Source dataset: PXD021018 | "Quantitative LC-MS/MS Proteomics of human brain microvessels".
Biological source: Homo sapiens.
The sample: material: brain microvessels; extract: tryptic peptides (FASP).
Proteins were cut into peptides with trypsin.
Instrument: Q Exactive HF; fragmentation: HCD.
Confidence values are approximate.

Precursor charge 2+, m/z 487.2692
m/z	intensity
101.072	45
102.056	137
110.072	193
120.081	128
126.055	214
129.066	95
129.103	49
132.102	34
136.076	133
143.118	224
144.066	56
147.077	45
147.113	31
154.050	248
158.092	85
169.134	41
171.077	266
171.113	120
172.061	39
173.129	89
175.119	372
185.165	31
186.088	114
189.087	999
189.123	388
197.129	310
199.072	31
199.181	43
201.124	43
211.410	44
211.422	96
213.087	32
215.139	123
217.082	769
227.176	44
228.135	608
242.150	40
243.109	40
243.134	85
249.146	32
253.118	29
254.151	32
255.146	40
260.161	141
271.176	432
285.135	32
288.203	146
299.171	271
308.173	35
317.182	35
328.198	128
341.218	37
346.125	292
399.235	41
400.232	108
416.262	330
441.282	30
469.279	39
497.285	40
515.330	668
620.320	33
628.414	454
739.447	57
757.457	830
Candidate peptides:
* SEELVQLR, almost certain, 99%
Calculated mass: 972.5240 Da; Backbone bonds with an ion: 6 of 7; From protein: Kinesin-1 heavy chain (KIF5B, P33176); Position in protein: 668-675; Cleavage: one end was not made by the enzyme; Order not shown by the fragments: S1-E2
Fragment matches:
101.072	45	imm(Q)
102.056	137	imm(E)
110.072	193	unknown
120.081	128	unknown
126.055	214	unknown
129.066	95	unknown
129.103	49	unknown
132.102	34	unknown
136.076	133	unknown
143.118	224	unknown
144.066	56	unknown
147.077	45	unknown
147.113	31	unknown
154.050	248	unknown
158.092	85	y1-NH3
169.134	41	unknown
171.077	266	unknown
171.113	120	unknown
172.061	39	unknown
173.129	89	unknown
175.119	372	y1
185.165	31	unknown
186.088	114	unknown
189.087	999	a2
189.123	388	unknown
197.129	310	unknown
199.072	31	b2-H2O
199.181	43	unknown
201.124	43	unknown
211.410	44	unknown
211.422	96	unknown
213.087	32	unknown
215.139	123	EL-CO internal
217.082	769	b2
227.176	44	unknown
228.135	608	VQ internal
242.150	40	QL internal
243.109	40	unknown
243.134	85	EL internal
249.146	32	unknown
253.118	29	unknown
254.151	32	unknown
255.146	40	unknown
260.161	141	unknown
271.176	432	y2-NH3
285.135	32	unknown
288.203	146	y2
299.171	271	unknown
308.173	35	unknown
317.182	35	unknown
328.198	128	unknown
341.218	37	LVQ internal
346.125	292	b3
399.235	41	y3-NH3
400.232	108	unknown
416.262	330	y3
441.282	30	unknown
469.279	39	unknown
497.285	40	unknown
515.330	668	y4
620.320	33	unknown
628.414	454	y5
739.447	57	y6-H2O
757.457	830	y6